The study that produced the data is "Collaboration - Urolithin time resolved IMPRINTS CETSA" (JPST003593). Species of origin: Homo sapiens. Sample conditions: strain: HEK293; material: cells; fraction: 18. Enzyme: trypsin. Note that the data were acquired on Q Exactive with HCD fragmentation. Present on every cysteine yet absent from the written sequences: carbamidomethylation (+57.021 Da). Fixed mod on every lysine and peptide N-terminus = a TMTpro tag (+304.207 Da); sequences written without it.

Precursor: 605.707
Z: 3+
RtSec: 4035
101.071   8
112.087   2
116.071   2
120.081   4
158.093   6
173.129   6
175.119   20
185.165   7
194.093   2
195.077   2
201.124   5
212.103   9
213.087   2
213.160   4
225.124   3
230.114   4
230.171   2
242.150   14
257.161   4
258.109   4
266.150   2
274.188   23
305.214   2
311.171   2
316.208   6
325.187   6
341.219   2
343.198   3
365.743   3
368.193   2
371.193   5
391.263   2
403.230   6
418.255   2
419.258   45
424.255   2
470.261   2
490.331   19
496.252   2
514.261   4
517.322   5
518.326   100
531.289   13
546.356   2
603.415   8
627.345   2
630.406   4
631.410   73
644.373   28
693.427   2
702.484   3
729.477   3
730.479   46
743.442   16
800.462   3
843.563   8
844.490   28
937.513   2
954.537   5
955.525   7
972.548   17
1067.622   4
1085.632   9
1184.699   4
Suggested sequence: NVIVLQTVLQEVR, 99%
Modifications: only the fixed ones; Theoretical neutral mass: 1814.0950 Da; Share of listed intensity explained: 91%; Bonds covered: 12 of 12; Protein: Exosome complex exonuclease RRP44 (DIS3, Q9Y2L1); Protein positions: 87-99; Species: Homo sapiens; Observed mass: 1814.099 Da; Stretches of unproven order: none
Ion assignments:
imm(Q)	101.071
imm(R-NH3)	112.087
y1-NH3	158.093
TV-CO internal	173.129
y1	175.119
VI-CO internal	185.165
TV internal	201.124
QT-H2O internal	212.103
VI internal	213.160
QT internal	230.114
LQ internal	242.150
y2-NH3	257.161
QE internal	258.109
y4²⁺	266.150
y2	274.188
cleaved tag	305.214
LQT-H2O internal	325.187
VLQ internal	341.219
LQT internal	343.198
LQE internal	371.193
a1	391.263
y3	403.230
b1	419.258
VLQE internal	470.261
a2	490.331
y4-NH3	514.261
b2	518.326
y4	531.289
a3	603.415
y5-NH3	627.345
b3	631.410
y5	644.373
a4	702.484
b4	730.479
y6	743.442
b5	843.563
y7	844.490
y8-H2O	954.537
y8-NH3	955.525
y8	972.548
y9-H2O	1067.622
y9	1085.632
y10	1184.699